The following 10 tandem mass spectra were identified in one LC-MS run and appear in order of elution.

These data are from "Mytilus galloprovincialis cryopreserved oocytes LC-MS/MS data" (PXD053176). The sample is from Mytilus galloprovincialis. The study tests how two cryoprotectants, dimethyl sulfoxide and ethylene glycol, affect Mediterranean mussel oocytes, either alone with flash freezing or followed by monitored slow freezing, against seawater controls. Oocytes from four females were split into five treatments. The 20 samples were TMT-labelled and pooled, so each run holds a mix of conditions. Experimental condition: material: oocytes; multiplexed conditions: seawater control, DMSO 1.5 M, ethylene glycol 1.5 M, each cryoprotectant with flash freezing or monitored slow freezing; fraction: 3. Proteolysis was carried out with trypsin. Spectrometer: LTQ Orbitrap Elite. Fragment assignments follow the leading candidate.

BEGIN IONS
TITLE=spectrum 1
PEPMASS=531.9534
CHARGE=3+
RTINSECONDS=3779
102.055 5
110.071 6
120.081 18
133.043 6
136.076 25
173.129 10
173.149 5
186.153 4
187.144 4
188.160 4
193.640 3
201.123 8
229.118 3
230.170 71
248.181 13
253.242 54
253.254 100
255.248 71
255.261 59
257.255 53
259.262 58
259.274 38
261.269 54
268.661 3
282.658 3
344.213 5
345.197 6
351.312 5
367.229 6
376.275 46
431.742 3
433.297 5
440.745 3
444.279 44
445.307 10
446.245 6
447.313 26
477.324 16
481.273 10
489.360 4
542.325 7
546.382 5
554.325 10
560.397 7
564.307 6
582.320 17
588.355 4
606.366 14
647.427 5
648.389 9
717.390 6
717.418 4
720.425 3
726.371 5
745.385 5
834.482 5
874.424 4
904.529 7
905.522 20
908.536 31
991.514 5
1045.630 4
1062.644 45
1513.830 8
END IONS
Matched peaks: y1 376.275; y2 447.313; y3 560.397; y4 720.425; b1 367.229; b3 481.273; b4 582.320; b5 745.385; b6 874.424; b4-H2O 564.307; b4-H2O²⁺ 282.658; a4 554.325; a5 717.390; imm E 102.055; imm H 110.071; imm C(cam) 133.043; imm Y 136.076; cleaved tag 230.170
Proposed sequence: [+229.1629]-HGGTYEC[+57.0215]IAK[+229.1629] (0.90)
Mods: a TMT 6/10/11-plex tag on the N-terminus, carbamidomethylation on C7 and a TMT 6/10/11-plex tag on K10
Theoretical neutral mass: 1592.8387 Da
Mass error: -0.2 ppm
Share of listed intensity explained: 24%
Neutral mass: 1592.838 Da

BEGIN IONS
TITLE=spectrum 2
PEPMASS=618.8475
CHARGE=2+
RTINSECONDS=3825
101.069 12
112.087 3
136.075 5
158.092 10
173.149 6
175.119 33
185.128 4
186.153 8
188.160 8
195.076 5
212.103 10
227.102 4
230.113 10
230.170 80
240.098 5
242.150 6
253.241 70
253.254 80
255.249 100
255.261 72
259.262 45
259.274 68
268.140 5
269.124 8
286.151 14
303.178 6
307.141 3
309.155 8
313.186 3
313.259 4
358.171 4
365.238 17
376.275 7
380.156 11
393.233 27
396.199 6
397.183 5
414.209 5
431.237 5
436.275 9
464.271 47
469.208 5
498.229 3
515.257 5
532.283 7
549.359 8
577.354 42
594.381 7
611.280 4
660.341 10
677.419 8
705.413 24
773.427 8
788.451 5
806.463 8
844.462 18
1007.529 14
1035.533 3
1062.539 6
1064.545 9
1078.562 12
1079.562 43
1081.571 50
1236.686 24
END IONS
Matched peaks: y1 175.119; y2 303.178; y3 431.237; y4 532.283; y5 660.341; y6 773.427; y7 844.462; b1 393.233; b2 464.271; b3 577.354; b4 705.413; b5 806.463; y1-NH3 158.092; y2-NH3 286.151; y3-NH3 414.209; y4-NH3 515.257; b5-H2O 788.451; a1 365.238; a2 436.275; a3 549.359; a4 677.419; p 1236.686; int(ALQ) 313.186; int(QTQ) 358.171; imm Q 101.069; imm R-NH3 112.087; imm Y 136.075; cleaved tag 230.170
Proposed sequence: [+229.1629]-YALQTQQR (0.99)
Mods: a TMT 6/10/11-plex tag on the N-terminus
Theoretical neutral mass: 1235.6825 Da
Mass error: -1.7 ppm
Share of listed intensity explained: 39%
Neutral mass: 1235.680 Da

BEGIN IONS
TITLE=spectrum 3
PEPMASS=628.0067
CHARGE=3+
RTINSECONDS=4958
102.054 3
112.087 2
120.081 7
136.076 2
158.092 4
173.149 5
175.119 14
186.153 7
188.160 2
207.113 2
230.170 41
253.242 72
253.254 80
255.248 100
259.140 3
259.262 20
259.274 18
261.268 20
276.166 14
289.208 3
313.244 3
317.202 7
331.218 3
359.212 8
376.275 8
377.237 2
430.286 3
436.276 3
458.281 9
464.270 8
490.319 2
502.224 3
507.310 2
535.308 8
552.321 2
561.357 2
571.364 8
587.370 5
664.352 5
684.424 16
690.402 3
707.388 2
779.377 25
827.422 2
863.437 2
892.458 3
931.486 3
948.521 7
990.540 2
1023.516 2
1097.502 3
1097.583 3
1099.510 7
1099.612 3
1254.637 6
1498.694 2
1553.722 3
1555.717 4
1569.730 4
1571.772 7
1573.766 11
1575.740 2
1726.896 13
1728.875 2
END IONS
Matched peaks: y1 175.119; y2 276.166; y7²⁺ 552.321; b1 317.202; b2 464.270; b3 535.308; b4 664.352; b5 779.377; b6 892.458; y1-NH3 158.092; y2-NH3 259.140; y4-NH3 502.224; a1 289.208; a2 436.276; a3 507.310; imm E 102.054; imm R-NH3 112.087; imm F 120.081; cleaved tag 230.170
Proposed sequence: [+229.1629]-SFAEDINK[+229.1629]NETR (0.99)
Mods: a TMT 6/10/11-plex tag on the N-terminus and a TMT 6/10/11-plex tag on K8
Theoretical neutral mass: 1880.9998 Da
Mass error: -0.8 ppm
Share of listed intensity explained: 24%
Neutral mass: 1880.998 Da

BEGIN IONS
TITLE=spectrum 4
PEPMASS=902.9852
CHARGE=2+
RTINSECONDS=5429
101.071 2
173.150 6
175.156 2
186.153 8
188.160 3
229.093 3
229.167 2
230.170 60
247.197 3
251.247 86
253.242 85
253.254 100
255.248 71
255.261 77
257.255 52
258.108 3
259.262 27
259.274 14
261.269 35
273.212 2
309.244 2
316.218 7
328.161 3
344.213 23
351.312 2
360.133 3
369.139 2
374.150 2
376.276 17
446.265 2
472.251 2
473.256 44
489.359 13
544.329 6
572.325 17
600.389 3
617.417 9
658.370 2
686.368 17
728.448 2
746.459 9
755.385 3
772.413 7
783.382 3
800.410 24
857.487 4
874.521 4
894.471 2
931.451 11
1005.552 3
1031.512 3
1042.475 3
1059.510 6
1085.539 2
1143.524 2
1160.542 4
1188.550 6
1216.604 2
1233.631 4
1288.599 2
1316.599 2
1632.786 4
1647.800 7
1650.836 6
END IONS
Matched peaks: y1 376.276; y2 489.359; y3 617.417; y4 746.459; y5 874.521; y6 1005.552; b1 344.213; b2 473.256; b3 572.325; b4 686.368; b5 800.410; b6 931.451; b7 1059.510; b8 1188.550; b9 1316.599; y3-NH3 600.389; y4-H2O 728.448; y5-NH3 857.487; b5-NH3 783.382; b7-NH3 1042.475; a1 316.218; a3 544.329; a4 658.370; a5 772.413; a7 1031.512; p-NH3²⁺ 894.471; int(VNN) 328.161; int(NNM) 360.133; int(NMQ) 374.150; imm Q 101.071; cleaved tag 230.170
Proposed sequence: [+229.1629]-NEVNNMQEQLK[+229.1629] (0.99)
Mods: a TMT 6/10/11-plex tag on the N-terminus and a TMT 6/10/11-plex tag on K11
Theoretical neutral mass: 1803.9555 Da
Mass error: +0.2 ppm
Share of listed intensity explained: 34%
Neutral mass: 1803.956 Da

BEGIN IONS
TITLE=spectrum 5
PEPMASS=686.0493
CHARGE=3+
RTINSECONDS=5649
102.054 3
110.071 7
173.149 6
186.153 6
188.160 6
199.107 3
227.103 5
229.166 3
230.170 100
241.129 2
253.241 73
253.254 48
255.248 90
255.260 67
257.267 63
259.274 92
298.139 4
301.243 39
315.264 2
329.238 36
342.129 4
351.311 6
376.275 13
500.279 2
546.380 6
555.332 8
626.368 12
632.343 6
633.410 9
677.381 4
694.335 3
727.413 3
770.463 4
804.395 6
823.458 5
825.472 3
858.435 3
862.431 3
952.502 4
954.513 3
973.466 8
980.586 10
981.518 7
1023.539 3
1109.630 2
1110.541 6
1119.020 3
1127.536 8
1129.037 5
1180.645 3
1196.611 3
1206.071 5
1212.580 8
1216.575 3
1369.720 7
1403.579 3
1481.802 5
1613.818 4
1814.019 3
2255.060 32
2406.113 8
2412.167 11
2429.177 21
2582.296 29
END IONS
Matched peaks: y1 376.275; y3 546.380; y4 633.410; y5 770.463; b1 329.238; b4 632.343; b6 858.435; b7 973.466; a1 301.243; imm E 102.054; imm H 110.071; cleaved tag 230.170
Proposed sequence: [+229.1629]-VSSEPEDVTIHSGLK[+229.1629] (0.90)
Mods: a TMT 6/10/11-plex tag on the N-terminus and a TMT 6/10/11-plex tag on K15
Theoretical neutral mass: 2055.1254 Da
Mass error: +0.3 ppm
Share of listed intensity explained: 24%
Neutral mass: 2055.126 Da
Further peaks fit a co-eluting peptide: [+229.1629]-VPEATRDEMETAAESC[+57.0215]K[+229.1629]K[+229.1629] [z=4] - b3 555.332; b4 626.368; b5 727.413; y5 1109.630; y9 1481.802

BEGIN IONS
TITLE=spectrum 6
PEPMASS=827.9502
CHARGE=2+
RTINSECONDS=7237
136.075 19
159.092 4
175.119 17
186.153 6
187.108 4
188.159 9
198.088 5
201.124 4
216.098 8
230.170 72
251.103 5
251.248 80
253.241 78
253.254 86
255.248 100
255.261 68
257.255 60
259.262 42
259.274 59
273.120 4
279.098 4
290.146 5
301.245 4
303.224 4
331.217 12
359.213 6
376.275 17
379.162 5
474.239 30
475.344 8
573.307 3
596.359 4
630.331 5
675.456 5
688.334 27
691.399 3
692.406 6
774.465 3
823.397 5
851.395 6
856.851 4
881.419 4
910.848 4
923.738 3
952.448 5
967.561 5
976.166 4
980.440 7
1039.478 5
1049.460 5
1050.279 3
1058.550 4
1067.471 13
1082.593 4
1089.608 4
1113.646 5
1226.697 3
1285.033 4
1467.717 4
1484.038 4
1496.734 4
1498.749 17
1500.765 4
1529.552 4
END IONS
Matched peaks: y1 376.275; y2 475.344; y4 675.456; y6 967.561; y7 1082.593; b1 359.213; b2 474.239; b3 573.307; b4 688.334; b5 851.395; b6 980.440; b7 1067.471; b7-H2O 1049.460; a1 331.217; a5 823.397; a6 952.448; a7 1039.478; imm Y 136.075; cleaved tag 230.170
Proposed sequence: [+229.1629]-EDVDYESLVK[+229.1629] (0.99)
Mods: a TMT 6/10/11-plex tag on the N-terminus and a TMT 6/10/11-plex tag on K10
Theoretical neutral mass: 1653.8867 Da
Mass error: -0.5 ppm
Share of listed intensity explained: 25%
Neutral mass: 1653.886 Da

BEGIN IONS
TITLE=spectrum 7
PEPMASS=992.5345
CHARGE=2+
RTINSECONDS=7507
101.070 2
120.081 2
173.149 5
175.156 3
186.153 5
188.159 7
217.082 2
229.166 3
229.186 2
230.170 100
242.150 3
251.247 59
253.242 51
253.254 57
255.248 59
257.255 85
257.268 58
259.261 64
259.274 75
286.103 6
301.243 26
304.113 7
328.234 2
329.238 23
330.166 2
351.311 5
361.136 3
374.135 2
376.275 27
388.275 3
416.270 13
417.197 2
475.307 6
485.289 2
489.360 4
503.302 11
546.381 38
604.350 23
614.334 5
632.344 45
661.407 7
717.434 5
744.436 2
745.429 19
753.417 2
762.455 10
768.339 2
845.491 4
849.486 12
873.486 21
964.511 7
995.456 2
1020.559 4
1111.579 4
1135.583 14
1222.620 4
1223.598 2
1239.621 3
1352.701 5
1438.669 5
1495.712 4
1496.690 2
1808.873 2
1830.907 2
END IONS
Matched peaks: y1 376.275; y2 489.360; y3 546.381; y4 661.407; y5 762.455; y6 849.486; y7 964.511; y8 1111.579; b1 329.238; b2 416.270; b3 503.302; b4 632.344; b5 745.429; b6 873.486; b7 1020.559; b8 1135.583; b9 1222.620; b12 1495.712; b3-H2O 485.289; b4-H2O 614.334; a1 301.243; a2 388.275; a3 475.307; a4 604.350; a5 717.434; a6 845.491; int(SSE-H2O) 286.103; int(SSE) 304.113; int(SEL) 330.166; int(STDG) 361.136; int(SSEL) 417.197; imm Q 101.070; imm F 120.081; cleaved tag 230.170
Proposed sequence: [+229.1629]-VSSELQFDSTDGIK[+229.1629] (0.99)
Mods: a TMT 6/10/11-plex tag on the N-terminus and a TMT 6/10/11-plex tag on K14
Theoretical neutral mass: 1983.0566 Da
Mass error: -1.1 ppm
Share of listed intensity explained: 45%
Neutral mass: 1983.054 Da

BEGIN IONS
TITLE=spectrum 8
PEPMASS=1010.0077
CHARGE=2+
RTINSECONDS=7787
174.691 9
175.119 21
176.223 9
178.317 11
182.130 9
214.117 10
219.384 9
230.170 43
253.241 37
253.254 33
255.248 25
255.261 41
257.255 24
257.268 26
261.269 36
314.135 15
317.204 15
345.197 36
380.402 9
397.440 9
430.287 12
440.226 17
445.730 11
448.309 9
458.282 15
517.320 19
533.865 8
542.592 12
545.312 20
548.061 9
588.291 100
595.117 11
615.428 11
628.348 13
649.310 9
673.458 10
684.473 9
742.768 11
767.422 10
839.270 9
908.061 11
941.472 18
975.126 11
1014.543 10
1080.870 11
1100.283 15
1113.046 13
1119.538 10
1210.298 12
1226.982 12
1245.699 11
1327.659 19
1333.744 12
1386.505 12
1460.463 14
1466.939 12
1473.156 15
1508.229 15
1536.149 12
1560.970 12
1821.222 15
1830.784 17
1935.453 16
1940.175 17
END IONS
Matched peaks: y1 175.119; y5 588.291; y9 1014.543; y12 1327.659; b1 345.197; b2 458.282; b3 545.312; y4-NH3 440.226; b4-CH4SO 628.348; b7-CH4SO 941.472; a1 317.204; a2 430.287; a3 517.320; int(PTD) 314.135; cleaved tag 230.170
Proposed sequence: [+229.1629]-DLSM[+15.9949]PTDIVVDMPANR (0.90)
Mods: a TMT 6/10/11-plex tag on the N-terminus and oxidation on M4
Theoretical neutral mass: 2018.0016 Da
Mass error: -0.3 ppm
Share of listed intensity explained: 35%
Neutral mass: 2018.001 Da

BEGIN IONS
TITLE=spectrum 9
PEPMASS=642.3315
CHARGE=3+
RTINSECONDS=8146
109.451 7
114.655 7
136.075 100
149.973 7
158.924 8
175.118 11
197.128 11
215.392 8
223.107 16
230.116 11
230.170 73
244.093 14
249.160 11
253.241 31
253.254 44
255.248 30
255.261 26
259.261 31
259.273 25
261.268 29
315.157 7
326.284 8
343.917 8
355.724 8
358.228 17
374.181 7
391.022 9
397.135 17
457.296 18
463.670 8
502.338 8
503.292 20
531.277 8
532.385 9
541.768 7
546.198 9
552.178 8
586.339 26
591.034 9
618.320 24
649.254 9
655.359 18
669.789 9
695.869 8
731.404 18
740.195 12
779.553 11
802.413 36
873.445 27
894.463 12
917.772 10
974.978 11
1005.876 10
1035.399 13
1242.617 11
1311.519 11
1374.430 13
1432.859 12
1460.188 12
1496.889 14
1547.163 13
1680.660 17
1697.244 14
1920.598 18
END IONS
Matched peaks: y1 175.118; y4 503.292; y5 618.320; y6 731.404; y7 894.463; b1 358.228; b2 457.296; b3 586.339; b5 802.413; b6 873.445; b4-H2O 655.359; imm Y 136.075; cleaved tag 230.170
Proposed sequence: [+229.1629]-QVESEAASYLDQISR (0.99)
Mods: a TMT 6/10/11-plex tag on the N-terminus
Theoretical neutral mass: 1923.9741 Da
Mass error: -0.7 ppm
Share of listed intensity explained: 37%
Neutral mass: 1923.973 Da

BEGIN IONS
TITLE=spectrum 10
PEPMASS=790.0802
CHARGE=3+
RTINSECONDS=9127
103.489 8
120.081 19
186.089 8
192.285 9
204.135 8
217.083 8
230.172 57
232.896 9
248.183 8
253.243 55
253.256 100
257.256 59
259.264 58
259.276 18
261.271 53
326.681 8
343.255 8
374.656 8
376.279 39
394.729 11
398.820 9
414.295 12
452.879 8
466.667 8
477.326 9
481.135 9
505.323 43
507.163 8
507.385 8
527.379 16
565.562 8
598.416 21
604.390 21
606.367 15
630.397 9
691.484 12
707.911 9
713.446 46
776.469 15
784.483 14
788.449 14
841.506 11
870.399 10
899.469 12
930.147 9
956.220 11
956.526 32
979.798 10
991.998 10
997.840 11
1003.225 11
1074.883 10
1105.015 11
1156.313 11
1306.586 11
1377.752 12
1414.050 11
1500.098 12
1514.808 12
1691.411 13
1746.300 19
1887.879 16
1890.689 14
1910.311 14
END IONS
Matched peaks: y1 376.279; y2 505.323; y3 604.390; b1 343.255; b2 414.295; b3 527.379; b4 598.416; b5 713.446; b6 784.483; b7 841.506; b8 956.526; imm F 120.081; cleaved tag 230.172
Proposed sequence: [+229.1629]-LALADAGDTMEDANFVEK[+229.1629] (0.90)
Mods: a TMT 6/10/11-plex tag on the N-terminus and a TMT 6/10/11-plex tag on K18
Theoretical neutral mass: 2367.2034 Da
Mass error: +6.5 ppm
Share of listed intensity explained: 29%
Neutral mass: 2367.219 Da